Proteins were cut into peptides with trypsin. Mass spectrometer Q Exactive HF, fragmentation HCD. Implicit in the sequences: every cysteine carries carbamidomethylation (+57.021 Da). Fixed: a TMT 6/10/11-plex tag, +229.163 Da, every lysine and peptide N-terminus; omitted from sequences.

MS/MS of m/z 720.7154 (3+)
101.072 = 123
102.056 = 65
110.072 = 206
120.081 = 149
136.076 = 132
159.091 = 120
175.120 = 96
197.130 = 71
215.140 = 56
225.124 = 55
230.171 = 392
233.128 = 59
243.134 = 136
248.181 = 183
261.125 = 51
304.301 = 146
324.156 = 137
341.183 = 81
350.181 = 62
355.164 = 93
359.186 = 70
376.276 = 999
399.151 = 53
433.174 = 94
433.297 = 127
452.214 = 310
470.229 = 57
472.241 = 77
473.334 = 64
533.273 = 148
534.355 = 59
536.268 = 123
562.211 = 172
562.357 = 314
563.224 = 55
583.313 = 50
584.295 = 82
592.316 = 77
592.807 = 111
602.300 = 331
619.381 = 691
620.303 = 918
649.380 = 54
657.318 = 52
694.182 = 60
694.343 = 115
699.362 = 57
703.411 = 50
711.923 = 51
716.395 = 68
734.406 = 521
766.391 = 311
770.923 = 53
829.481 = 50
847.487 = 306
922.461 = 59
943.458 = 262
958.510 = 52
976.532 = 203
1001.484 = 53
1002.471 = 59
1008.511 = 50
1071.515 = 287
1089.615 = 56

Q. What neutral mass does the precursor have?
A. In daltons, 2159.124, from (m/z − 1.00728) × 3.

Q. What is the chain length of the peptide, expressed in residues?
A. Peptide length = 15 residues.

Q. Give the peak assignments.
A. 376.276 = y1; 562.357 = y2; 619.381 = y3; 734.406 = y4; 847.487 = y5; 976.532 = y6; 1089.615 = y7; 770.923 = y11^2; 533.273 = b3; 620.303 = b4; 943.458 = b7; 1071.515 = b8; 716.395 = y4-H2O; 829.481 = y5-H2O; 958.510 = y6-H2O; 602.300 = b4-H2O; 592.316 = a4; 215.140 = int. LE-CO; 225.124 = int. LE-H2O; 243.134 = int. LE; 324.156 = int. PPE; 355.164 = int. PEQ; 452.214 = int. PPEQ; 694.343 = int. PPEQLE; 101.072 = Imm-Q; 102.056 = Imm-E; 159.091 = Imm-W; 230.171 = tag ion

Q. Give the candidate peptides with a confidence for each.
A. DSTSPPEQLELDGWK, 99%

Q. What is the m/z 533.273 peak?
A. Assignment for m/z 533.273: b3, i.e. the first 3 residues (DST), charge 1+.

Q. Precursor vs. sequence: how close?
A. The theoretical m/z is 720.7123, which gives an error of +4.2 ppm.

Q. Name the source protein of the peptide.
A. tRNA methyltransferase 10 homolog C (Trmt10c, Q5U2R4), residues 49 to 63.

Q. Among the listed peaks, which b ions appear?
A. b3, b4, b7 and b8.